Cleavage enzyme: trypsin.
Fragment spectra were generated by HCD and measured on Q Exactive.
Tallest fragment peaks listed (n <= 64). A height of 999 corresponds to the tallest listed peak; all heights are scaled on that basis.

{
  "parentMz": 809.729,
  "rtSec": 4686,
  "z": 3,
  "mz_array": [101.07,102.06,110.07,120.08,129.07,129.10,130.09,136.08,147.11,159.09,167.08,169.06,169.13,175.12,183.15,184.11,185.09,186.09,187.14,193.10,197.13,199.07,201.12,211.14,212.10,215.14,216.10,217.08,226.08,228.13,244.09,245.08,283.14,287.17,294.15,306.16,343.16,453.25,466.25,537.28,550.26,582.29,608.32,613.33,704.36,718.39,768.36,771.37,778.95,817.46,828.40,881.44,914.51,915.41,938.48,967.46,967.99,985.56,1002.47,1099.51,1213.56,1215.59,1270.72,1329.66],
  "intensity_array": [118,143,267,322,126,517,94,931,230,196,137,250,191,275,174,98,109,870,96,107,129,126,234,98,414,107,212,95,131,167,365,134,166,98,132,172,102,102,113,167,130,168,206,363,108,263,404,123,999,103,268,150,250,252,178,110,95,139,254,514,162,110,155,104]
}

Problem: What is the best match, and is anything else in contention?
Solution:
#1 NEVTLEFHQNDDAPVGLLEMR	90%

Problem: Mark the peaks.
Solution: y1 175.12; y2 306.16; y6 718.39; y7 817.46; y8 914.51; b2 244.09; b3 343.16; b2-18 226.08; a2 216.10; immonium Q 101.07; immonium E 102.06; immonium H 110.07; immonium F 120.08

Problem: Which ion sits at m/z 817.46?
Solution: m/z 817.46 is labelled y7, which refers to the last 7 residues (VGLLEMR), charge 1+.

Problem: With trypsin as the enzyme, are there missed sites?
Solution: Missed sites: 0.

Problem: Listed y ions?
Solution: y1, y2, y6, y7 and y8.

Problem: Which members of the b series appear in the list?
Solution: b2 and b3.